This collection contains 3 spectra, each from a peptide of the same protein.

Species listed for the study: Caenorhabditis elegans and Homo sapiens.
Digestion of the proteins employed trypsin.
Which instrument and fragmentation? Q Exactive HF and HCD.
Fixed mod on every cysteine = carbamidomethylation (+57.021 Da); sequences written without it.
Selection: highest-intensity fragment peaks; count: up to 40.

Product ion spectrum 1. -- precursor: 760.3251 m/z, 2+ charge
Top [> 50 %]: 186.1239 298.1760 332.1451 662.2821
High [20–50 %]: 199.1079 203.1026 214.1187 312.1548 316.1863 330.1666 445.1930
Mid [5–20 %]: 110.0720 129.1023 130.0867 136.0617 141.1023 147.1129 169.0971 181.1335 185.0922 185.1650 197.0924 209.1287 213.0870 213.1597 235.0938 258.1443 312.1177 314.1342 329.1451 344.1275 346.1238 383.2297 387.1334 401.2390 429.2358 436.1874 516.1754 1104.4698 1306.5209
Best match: NVDSPDMVPECEK [99%]
Explained peaks:
m/z 662.2821: y5
m/z 186.1239: a2
m/z 214.1187: b2
m/z 1104.4698: y9
m/z 436.1874: y3
m/z 147.1129: y1
m/z 329.1451: b3
m/z 344.1275: int. PDM
m/z 387.1334: int. PEC
m/z 129.1023: y1-18
m/z 516.1754: int. PECE
m/z 197.0924: b2-17
m/z 312.1177: b3-17
m/z 258.1443: y2-18
m/z 1306.5209: y11
m/z 130.0867: y1-17

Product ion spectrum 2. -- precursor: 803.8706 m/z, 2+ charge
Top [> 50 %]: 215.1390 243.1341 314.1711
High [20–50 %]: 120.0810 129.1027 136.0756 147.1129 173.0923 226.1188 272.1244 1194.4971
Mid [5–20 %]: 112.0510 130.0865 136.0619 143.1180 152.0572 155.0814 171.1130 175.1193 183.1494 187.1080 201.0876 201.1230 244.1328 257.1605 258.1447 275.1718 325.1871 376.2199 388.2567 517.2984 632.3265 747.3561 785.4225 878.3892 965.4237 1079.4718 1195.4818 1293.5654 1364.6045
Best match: IEAVDNSMDDELQK [99%]
Explained peaks:
m/z 243.1341: b2
m/z 314.1711: b3
m/z 215.1390: a2
m/z 1194.4971: y10
m/z 147.1129: y1
m/z 129.1027: y1-18
m/z 173.0923: int. EA-28
m/z 143.1180: int. AV-28
m/z 258.1447: y2-17
m/z 201.0876: int. EA
m/z 1364.6045: y12
m/z 275.1718: y2
m/z 747.3561: y6
m/z 1079.4718: y9
m/z 130.0865: y1-17
m/z 965.4237: y8
m/z 632.3265: y5
m/z 388.2567: y3
m/z 517.2984: y4
m/z 257.1605: y2-18
m/z 1293.5654: y11
m/z 878.3892: y7
m/z 171.1130: int. AV

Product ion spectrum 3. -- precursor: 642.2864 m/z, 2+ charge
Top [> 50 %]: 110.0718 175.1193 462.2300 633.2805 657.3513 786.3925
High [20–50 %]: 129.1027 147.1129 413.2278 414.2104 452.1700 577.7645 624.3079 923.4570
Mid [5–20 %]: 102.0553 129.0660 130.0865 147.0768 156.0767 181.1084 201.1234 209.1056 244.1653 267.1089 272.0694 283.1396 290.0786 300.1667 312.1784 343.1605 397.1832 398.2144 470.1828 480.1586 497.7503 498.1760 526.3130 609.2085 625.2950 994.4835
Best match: ECAHEMITHR [99%]
Explained peaks:
m/z 110.0718: Imm-H
m/z 786.3925: y6
m/z 175.1193: y1
m/z 633.2805: precursor-18^2
m/z 657.3513: y5
m/z 462.2300: y7^2
m/z 923.4570: y7
m/z 413.2278: y3
m/z 577.7645: y9^2
m/z 994.4835: y8
m/z 497.7503: y8^2
m/z 290.0786: b2
m/z 312.1784: y2
m/z 526.3130: y4
m/z 209.1056: int. AH
m/z 480.1586: b4-18
m/z 272.0694: b2-18
m/z 498.1760: b4
m/z 267.1089: int. HE
m/z 609.2085: b5-18
m/z 181.1084: int. AH-28
m/z 470.1828: a4
m/z 102.0553: a1

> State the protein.
Golgi apparatus protein 1 homolog (F14E5.2, Q19459, Caenorhabditis elegans).

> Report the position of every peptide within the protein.
ECAHEMITHR (353-362), NVDSPDMVPECEK (472-484), IEAVDNSMDDELQK (824-837).

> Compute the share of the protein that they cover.
Covered: 37 of 1149 residues = 3%.